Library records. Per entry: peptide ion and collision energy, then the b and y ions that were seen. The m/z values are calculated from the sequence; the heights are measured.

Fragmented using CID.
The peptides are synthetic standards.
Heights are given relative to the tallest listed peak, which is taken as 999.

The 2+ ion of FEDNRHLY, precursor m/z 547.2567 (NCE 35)
[182.0812, 44] (y1)
[277.1183, 52] (b2)
[295.1652, 84] (y2)
[331.6483, 4] (b5 2+)
[351.6877, 51] (y5 2+)
[392.1452, 69] (b3)
[400.1777, 234] (b6 2+)
[409.2012, 133] (y6 2+)
[432.2242, 74] (y3)
[456.7198, 999] (b7 2+)
[473.7225, 73] (y7 2+)
[506.1881, 10] (b4)
[588.3253, 14] (y4)
[662.2892, 49] (b5)
[702.3682, 102] (y5)
[799.3482, 323] (b6)
[817.3951, 150] (y6)
[912.4323, 41] (b7)
[946.4377, 21] (y7)

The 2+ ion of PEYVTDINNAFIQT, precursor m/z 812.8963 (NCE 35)
[227.1026, 9] (b2)
[248.1241, 122] (y2)
[361.2082, 230] (y3)
[390.1660, 216] (b3)
[489.2344, 361] (b4)
[508.2766, 367] (y4)
[579.3137, 129] (y5)
[590.2820, 222] (b5)
[693.3566, 289] (y6)
[705.3090, 397] (b6)
[818.3931, 430] (b7)
[920.4836, 165] (y8)
[932.4360, 303] (b8)
[1035.5105, 191] (y9)
[1046.4789, 278] (b9)
[1117.5160, 999] (b10)
[1136.5582, 373] (y10)
[1235.6266, 66] (y11)
[1264.5845, 951] (b11)
[1377.6685, 910] (b12)
[1398.6899, 2] (y12)
[1505.7271, 6] (b13)

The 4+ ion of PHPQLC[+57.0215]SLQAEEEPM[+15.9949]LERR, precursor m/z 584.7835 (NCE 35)
[166.1137, 2] (y2 2+)
[175.1190, 1] (y1)
[230.6188, 3] (b4 2+)
[230.6350, 3] (y3 2+)
[235.1190, 42] (b2)
[273.1498, 12] (y6 3+)
[287.1608, 13] (b5 2+)
[287.1770, 13] (y4 2+)
[331.2201, 12] (y2)
[332.1717, 2] (b3)
[367.1761, 72] (b6 2+)
[409.2211, 61] (y6 2+)
[410.6922, 83] (b7 2+)
[425.8714, 32] (y10 3+)
[460.2303, 51] (b4)
[460.2627, 51] (y3)
[467.2342, 221] (b8 2+)
[468.5576, 125] (y11 3+)
[473.7424, 27] (y7 2+)
[531.2635, 356] (b9 2+)
[535.2630, 25] (y13 3+)
[538.2637, 92] (y8 2+)
[566.7820, 182] (b10 2+)
[573.3143, 72] (b5)
[573.3467, 72] (y4)
[602.7850, 310] (y9 2+)
[626.3012, 22] (y15 3+)
[631.3033, 51] (b11 2+)
[638.3035, 772] (y10 2+)
[695.8246, 47] (b12 2+)
[701.3384, 95] (y17 3+)
[702.3328, 999] (y11 2+)
[721.3384, 2] (b18 3+)
[733.3450, 47] (b6)
[747.0247, 2] (y18 3+)
[758.8749, 88] (y12 2+)
[760.3459, 39] (b13 2+)
[802.3909, 270] (y13 2+)
[808.8723, 1] (b14 2+)
[817.4349, 3] (y6)
[820.3770, 95] (b7)
[882.3900, 40] (b15 2+)
[882.4062, 40] (y14 2+)
[933.4611, 60] (b8)
[946.4775, 2] (y7)
[1003.4533, 8] (b17 2+)
[1061.5197, 11] (b9)
[1132.5568, 2] (b10)
[1261.5994, 1] (b11)

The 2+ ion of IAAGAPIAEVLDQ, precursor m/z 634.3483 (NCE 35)
[185.1284, 25] (b2)
[256.1656, 37] (b3)
[262.1034, 466] (y2)
[313.1870, 33] (b4)
[375.1874, 266] (y3)
[384.2242, 339] (b5)
[474.2558, 507] (y4)
[481.2769, 18] (b6)
[594.3610, 394] (b7)
[603.2985, 347] (y5)
[665.3981, 307] (b8)
[674.3356, 373] (y6)
[787.4196, 14] (y7)
[794.4407, 636] (b9)
[884.4724, 771] (y8)
[893.5091, 507] (b10)
[955.5095, 37] (y9)
[1006.5931, 999] (b11)
[1012.5309, 124] (y10)
[1083.5681, 15] (y11)
[1121.6201, 347] (b12)
[1154.6052, 1] (y12)

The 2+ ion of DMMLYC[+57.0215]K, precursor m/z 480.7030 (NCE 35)
[147.1128, 13] (y1)
[247.0747, 363] (b2)
[307.1435, 61] (y2)
[357.6693, 62] (y5 2+)
[378.1152, 343] (b3)
[423.1895, 23] (y6 2+)
[470.2068, 438] (y3)
[491.1992, 131] (b4)
[583.2908, 523] (y4)
[654.2626, 38] (b5)
[714.3314, 999] (y5)
[814.2932, 65] (b6)
[845.3718, 1] (y6)

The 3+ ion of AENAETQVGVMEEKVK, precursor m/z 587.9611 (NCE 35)
[187.6417, 2] (y3 2+)
[201.0870, 43] (b2)
[246.1812, 2] (y2)
[252.1630, 2] (y4 2+)
[315.1299, 16] (b3)
[374.2762, 5] (y3)
[382.2046, 3] (y6 2+)
[386.1670, 14] (b4)
[431.7388, 1] (y7 2+)
[460.2495, 6] (y8 2+)
[503.3188, 6] (y4)
[509.7837, 11] (y9 2+)
[515.2096, 15] (b5)
[573.8130, 16] (y10 2+)
[616.2573, 3] (b6)
[624.3369, 69] (y11 2+)
[632.3614, 4] (y5)
[688.8582, 142] (y12 2+)
[724.3767, 152] (y13 2+)
[744.3159, 5] (b7)
[758.8510, 2] (b14 2+)
[763.4019, 9] (y6)
[781.3981, 999] (y14 2+)
[808.3853, 3] (b15 2+)
[843.3843, 1] (b8)
[845.9194, 27] (y15 2+)
[862.4703, 1] (y7)
[900.4058, 6] (b9)
[919.4918, 4] (y8)
[999.4742, 1] (b10)
[1018.5601, 2] (y9)
[1130.5146, 1] (b11)
[1146.6188, 1] (y10)
[1247.6664, 1] (y11)
[1259.5573, 1] (b12)
[1388.5999, 1] (b13)

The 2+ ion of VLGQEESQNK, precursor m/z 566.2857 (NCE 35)
[213.1598, 169] (b2)
[261.1557, 48] (y2)
[270.1812, 24] (b3)
[303.1481, 1] (y5 2+)
[389.2143, 27] (y3)
[398.2398, 67] (b4)
[431.6987, 13] (y7 2+)
[460.2094, 141] (y8 2+)
[476.2463, 162] (y4)
[516.7515, 158] (y9 2+)
[527.2824, 72] (b5)
[605.2889, 156] (y5)
[656.3250, 73] (b6)
[734.3315, 261] (y6)
[743.3570, 17] (b7)
[862.3901, 65] (y7)
[871.4156, 54] (b8)
[919.4116, 999] (y8)
[985.4585, 37] (b9)
[1032.4956, 24] (y9)

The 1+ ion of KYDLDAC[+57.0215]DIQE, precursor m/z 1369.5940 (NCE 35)
[389.2031, 15] (y3)
[407.1925, 15] (b3)
[504.2300, 18] (y4)
[520.2766, 40] (b4)
[635.3035, 303] (b5)
[664.2607, 20] (y5)
[706.3406, 121] (b6)
[735.2978, 35] (y6)
[850.3247, 14] (y7)
[866.3713, 206] (b7)
[963.4088, 172] (y8)
[981.3982, 898] (b8)
[1078.4358, 27] (y9)
[1094.4823, 999] (b9)
[1222.5409, 786] (b10)
[1241.4990, 49] (y10)

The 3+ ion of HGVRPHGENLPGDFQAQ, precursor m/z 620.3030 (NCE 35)
[195.0876, 1] (b2)
[218.1135, 58] (y2)
[274.1586, 3] (b5 2+)
[294.1561, 8] (b3)
[346.1721, 23] (y3)
[371.1988, 12] (b7 2+)
[435.7201, 15] (b8 2+)
[450.2572, 28] (b4)
[492.7415, 27] (b9 2+)
[493.2405, 66] (y4)
[547.3099, 21] (b5)
[549.2836, 508] (b10 2+)
[597.8100, 73] (b11 2+)
[608.2675, 247] (y5)
[626.3207, 11] (b12 2+)
[665.2889, 7] (y6)
[683.8342, 255] (b13 2+)
[684.3688, 255] (b6)
[705.3259, 12] (y13 2+)
[741.3903, 8] (b7)
[757.3684, 230] (b14 2+)
[762.3417, 140] (y7)
[783.3764, 7] (y14 2+)
[821.3976, 997] (b15 2+)
[856.9162, 999] (b16 2+)
[861.4213, 48] (y16 2+)
[870.4329, 22] (b8)
[875.4258, 5] (y8)
[984.4758, 4] (b9)
[989.4687, 5] (y9)
[1097.5599, 4] (b10)
[1118.5112, 1] (y10)
[1175.5327, 2] (y11)
[1194.6127, 1] (b11)
[1366.6610, 1] (b13)

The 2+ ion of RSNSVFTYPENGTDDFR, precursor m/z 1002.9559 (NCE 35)
[322.1874, 545] (y2)
[358.1833, 5] (b3)
[437.2143, 219] (y3)
[445.2154, 17] (b4)
[477.2016, 6] (y8 2+)
[478.2352, 7] (b8 2+)
[526.7616, 8] (b9 2+)
[544.2838, 29] (b5)
[552.2413, 13] (y4)
[591.2829, 2] (b10 2+)
[607.2596, 10] (y10 2+)
[648.3044, 17] (b11 2+)
[653.2889, 17] (y5)
[657.7835, 8] (y11 2+)
[676.8151, 19] (b12 2+)
[691.3522, 39] (b6)
[710.3104, 87] (y6)
[727.3389, 20] (b13 2+)
[731.3177, 47] (y12 2+)
[780.8519, 7] (y13 2+)
[792.3999, 78] (b7)
[824.3533, 281] (y7)
[824.3679, 281] (y14 2+)
[842.3659, 21] (b15 2+)
[915.9001, 16] (b16 2+)
[924.9054, 14] (y16 2+)
[955.4632, 268] (b8)
[1050.4487, 145] (y9)
[1181.5586, 224] (b10)
[1213.5120, 82] (y10)
[1295.6014, 56] (b11)
[1314.5597, 55] (y11)
[1352.6229, 24] (b12)
[1461.6281, 40] (y12)
[1560.6965, 15] (y13)
[1568.6976, 421] (b14)
[1647.7285, 19] (y14)
[1683.7245, 999] (b15)
[1761.7715, 14] (y15)
[1830.7930, 42] (b16)
[1848.8035, 69] (y16)